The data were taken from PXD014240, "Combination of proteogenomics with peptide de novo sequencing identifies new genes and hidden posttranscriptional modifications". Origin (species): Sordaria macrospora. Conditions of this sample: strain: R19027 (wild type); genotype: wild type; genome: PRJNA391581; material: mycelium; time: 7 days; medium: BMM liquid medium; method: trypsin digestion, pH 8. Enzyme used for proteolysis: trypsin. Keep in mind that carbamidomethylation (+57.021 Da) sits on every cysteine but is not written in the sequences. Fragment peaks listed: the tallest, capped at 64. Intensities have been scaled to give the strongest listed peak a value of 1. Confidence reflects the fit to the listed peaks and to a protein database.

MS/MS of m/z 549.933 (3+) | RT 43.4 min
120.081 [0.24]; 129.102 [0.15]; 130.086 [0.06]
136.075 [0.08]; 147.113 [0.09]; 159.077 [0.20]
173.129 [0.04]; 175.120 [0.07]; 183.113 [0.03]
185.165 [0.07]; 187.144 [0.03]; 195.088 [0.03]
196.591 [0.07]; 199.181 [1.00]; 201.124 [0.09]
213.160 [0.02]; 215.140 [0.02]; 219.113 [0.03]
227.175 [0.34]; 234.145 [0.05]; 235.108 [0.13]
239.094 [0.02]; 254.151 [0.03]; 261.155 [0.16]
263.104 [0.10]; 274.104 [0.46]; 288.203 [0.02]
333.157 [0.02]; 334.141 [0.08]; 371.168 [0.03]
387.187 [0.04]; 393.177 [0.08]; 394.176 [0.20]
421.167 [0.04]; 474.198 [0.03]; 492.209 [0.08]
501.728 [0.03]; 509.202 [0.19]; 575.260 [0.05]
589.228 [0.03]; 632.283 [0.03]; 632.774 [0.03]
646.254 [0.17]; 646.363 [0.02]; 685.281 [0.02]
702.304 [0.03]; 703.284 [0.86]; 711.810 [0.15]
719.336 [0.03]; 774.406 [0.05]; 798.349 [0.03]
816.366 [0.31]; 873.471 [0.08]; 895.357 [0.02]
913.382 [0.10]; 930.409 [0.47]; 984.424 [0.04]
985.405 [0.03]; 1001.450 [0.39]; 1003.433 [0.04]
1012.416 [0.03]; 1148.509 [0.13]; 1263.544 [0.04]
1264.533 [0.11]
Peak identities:
147.113	y1
234.145	y2
394.176	y3
509.202	y4
646.254	y5
703.284	y6
816.366	y7
930.409	y8
1001.450	y9
1148.509	y10
1263.544	y11
227.175	b2
129.102	y1-H2O
130.086	y1-NH3
685.281	y6-H2O
798.349	y7-H2O
913.382	y8-NH3
984.424	y9-NH3
702.304	y13-H2O^2
199.181	a2
159.077	internal SA
173.129	internal LS-CO
183.113	internal LS-H2O
195.088	internal GH
201.124	internal LS
219.113	internal FA
235.108	internal DF-CO
263.104	internal DF
274.104	internal SAD
333.157	internal FAN
334.141	internal ADF
387.187	internal LSAD
120.081	Imm-F
Candidates:
- ILSADFANLGHDCSK, firm, 99%
Theoretical neutral mass: 1646.7723 Da
Intensity explained: 80%
Cleavages seen: 12 of 14
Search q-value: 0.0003
Source protein: Ribulose-phosphate 3-epimerase (SMACR_00452, A0A8S8ZUJ6)
Protein positions: 11-25
Observed mass: 1646.777 Da
Termini: one end was not made by the enzyme